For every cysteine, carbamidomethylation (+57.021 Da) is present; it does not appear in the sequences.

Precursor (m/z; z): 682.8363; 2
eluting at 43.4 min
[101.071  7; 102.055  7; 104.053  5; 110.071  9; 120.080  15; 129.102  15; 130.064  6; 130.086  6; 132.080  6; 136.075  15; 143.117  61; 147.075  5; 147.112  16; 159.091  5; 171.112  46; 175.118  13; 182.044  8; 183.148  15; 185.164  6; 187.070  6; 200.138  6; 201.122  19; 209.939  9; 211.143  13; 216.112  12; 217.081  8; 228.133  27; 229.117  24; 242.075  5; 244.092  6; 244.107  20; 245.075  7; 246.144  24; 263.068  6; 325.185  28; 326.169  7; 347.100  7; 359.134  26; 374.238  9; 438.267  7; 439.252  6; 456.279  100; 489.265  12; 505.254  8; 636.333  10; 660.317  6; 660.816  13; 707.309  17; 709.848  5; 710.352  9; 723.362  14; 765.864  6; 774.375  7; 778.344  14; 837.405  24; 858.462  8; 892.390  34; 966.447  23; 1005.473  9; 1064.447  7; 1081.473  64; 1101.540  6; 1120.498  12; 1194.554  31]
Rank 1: AVIDENSFDNIK [99%]
PTMs: none
Molecular formula: C59H93N15O22
Monoisotopic mass: 1363.6620 Da
Mass error: -2.9 ppm
Observed mass: 1363.658 Da
Cleavage: one end was not made by the enzyme
Peak assignments: E immonium (102.055) | F immonium (120.080) | y1-H2O (129.102) | y1-NH3 (130.086) | a2 (143.117) | y1 (147.112) | b2 (171.112) | y3 (374.238) | y4 (489.265) | y5 (636.333) | y6 (723.362) | y7 (837.405) | y8 (966.447) | y9-NH3 (1064.447) | y9 (1081.473) | y10 (1194.554)

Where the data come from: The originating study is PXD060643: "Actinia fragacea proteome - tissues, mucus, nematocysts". Sample origin: Actinia fragacea. Experimental condition: extract: SDT buffer protein extract, trypsin digest. The digestion used trypsin. Setup: Q Exactive HF, HCD.